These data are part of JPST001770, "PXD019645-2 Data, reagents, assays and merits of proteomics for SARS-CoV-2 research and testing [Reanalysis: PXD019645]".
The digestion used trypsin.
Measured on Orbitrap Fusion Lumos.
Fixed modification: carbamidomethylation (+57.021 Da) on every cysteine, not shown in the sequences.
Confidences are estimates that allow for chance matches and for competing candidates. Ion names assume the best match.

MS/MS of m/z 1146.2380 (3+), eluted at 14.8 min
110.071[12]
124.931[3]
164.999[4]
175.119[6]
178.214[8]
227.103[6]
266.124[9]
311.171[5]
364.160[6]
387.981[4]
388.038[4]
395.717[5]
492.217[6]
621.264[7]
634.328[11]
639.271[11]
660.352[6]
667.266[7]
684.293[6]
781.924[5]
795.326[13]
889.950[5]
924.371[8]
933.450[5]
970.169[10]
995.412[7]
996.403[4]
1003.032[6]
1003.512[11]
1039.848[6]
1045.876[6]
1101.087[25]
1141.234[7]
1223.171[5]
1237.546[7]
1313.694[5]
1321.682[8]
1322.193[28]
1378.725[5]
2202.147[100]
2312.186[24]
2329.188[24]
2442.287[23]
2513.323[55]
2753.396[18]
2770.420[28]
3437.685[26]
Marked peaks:
y1 175.119
y5 634.328
y6^2 395.717
y11^2 660.352
y17^2 1003.032
y19^2 1101.087
y20 2329.188
y21 2442.287
y22 2513.323
y23^2 1321.682
y24 2770.420
b6 667.266
b7 795.326
b8 924.371
b9 995.412
y8-NH3 1003.512
y20-NH3 2312.186
y24-NH3 2753.396
a6 639.271
int. EP 227.103
int. HQ 266.124
int. PVN 311.171
int. PEH 364.160
int. PEHQ 492.217
int. PEHQE 621.264
imm. H 110.071
What it could be: {"SSEPEHQEALQPVNLSELESIVTERPQFSR": "90%"}
PTMs: none
Error: +0.4 ppm
Intensity explained: 58%
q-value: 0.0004
Precursor neutral mass: 3435.692 Da
Stretches of unproven order: S1-H6, P12-V13, N14-E19, S20-E24, P26-S29